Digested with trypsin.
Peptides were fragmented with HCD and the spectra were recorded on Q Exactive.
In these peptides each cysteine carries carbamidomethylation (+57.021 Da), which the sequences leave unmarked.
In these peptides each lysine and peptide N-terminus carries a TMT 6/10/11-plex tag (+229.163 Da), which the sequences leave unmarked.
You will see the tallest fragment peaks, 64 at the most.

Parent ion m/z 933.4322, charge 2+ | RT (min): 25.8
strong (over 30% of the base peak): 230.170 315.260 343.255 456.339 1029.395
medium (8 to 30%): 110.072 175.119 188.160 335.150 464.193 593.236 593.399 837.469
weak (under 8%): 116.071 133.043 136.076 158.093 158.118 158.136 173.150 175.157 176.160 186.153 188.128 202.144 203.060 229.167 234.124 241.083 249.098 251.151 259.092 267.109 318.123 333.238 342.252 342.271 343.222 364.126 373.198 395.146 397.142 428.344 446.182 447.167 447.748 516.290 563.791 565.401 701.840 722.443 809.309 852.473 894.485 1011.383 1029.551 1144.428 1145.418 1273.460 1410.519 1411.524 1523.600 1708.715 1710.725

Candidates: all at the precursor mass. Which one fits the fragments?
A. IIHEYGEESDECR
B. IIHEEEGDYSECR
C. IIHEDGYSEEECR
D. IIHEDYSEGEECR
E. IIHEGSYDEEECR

C
Totals of matched b and y ions: 12 for A, 12 for B, 18 for C, 15 for D and 14 for E.

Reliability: 0.99
Assigned peaks:
- 110.072: Imm-H
- 133.043: Imm-C(cam)
- 136.076: Imm-Y
- 158.093: y1-NH3
- 175.119: y1
- 230.170: cleaved tag
- 241.083: internal EE-H2O
- 249.098: internal HE-H2O
- 251.151: internal IH
- 259.092: internal EE
- 267.109: internal HE
- 315.260: a1
- 318.123: y2-NH3
- 335.150: y2
- 343.255: b1
- 428.344: a2
- 446.182: y3-H2O
- 447.167: y3-NH3
- 447.748: b6++
- 456.339: b2
- 464.193: y3
- 563.791: b8-H2O++
- 565.401: a3
- 593.236: y4
- 593.399: b3
- 701.840: b10++
- 722.443: b4
- 809.309: y6
- 837.469: b5
- 894.485: b6
- 1011.383: y8-H2O
- 1029.395: y8
- 1144.428: y9
- 1273.460: y10
- 1410.519: y11
- 1411.524: y11 isotope
- 1523.600: y12